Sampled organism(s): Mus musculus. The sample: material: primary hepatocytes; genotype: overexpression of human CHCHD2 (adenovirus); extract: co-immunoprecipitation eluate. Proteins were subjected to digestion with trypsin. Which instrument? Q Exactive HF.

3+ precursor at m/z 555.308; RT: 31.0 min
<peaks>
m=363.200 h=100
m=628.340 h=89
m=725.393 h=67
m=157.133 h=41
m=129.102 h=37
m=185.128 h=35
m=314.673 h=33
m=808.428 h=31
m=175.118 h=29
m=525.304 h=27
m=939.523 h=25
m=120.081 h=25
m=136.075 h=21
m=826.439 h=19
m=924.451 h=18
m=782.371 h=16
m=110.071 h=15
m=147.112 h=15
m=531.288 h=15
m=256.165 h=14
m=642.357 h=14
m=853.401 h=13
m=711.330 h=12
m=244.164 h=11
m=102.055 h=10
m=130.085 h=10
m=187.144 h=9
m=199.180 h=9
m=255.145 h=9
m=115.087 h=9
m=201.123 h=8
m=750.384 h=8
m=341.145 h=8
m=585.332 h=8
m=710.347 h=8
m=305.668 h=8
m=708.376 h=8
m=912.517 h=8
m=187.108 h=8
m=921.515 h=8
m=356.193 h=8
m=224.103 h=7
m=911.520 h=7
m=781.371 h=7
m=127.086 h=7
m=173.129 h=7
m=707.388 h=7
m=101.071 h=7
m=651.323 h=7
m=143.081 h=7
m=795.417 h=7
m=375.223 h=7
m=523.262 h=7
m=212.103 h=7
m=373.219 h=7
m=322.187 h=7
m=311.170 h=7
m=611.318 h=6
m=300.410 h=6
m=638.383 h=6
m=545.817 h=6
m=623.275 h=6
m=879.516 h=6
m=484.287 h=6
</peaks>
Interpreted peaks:
101.071: imm Q
173.129: internal-SL-28
175.118: y1
201.123: internal-SL
305.668: y6-18^2
314.673: y6^2
356.193: y3-17
363.200: y7^2
373.219: y3
484.287: b5
531.288: y5
585.332: b6
611.318: y6-17
628.340: y6
642.357: b7
707.388: y7-18
725.393: y7
808.428: b9-18
826.439: b9
921.515: b10-18
939.523: b10
Best candidate: KGQGLTGPSLPPGTPTR
Certainty: confident
Next best: none found
Modifications: none; Molecular formula: C72H122N22O23; Calculated mass: 1662.9053 Da; Intensity explained: 49%; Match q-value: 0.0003; Source protein: Peroxisomal bifunctional enzyme (Ehhadh, Q9DBM2); Taxon: Mus musculus; Precursor neutral mass: 1662.902 Da; Stretches of unproven order: K1-L5, P8-S9, G13-T14, P15-T16